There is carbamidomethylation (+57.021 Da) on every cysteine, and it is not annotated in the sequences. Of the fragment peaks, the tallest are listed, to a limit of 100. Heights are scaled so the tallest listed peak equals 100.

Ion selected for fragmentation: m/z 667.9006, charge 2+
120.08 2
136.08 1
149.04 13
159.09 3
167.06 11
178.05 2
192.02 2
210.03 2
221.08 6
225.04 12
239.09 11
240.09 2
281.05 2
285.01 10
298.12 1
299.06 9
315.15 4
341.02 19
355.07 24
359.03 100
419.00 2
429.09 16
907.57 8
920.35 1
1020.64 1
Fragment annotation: 907.57 -> y8, 1020.64 -> y9 +L, 315.15 -> b2 +WQ, 298.12 -> b2-NH3, 159.09 -> Imm-W
Proposed peptides: {"WQLPLALPLQR": "60%", "another sequence or form": "40%"}
Measured neutral mass: 1333.787 Da

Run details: The enzyme used for digestion was trypsin. Mass spectrometer: Orbitrap Fusion. Charge deconvolution was applied to those fragments whose charge was readable.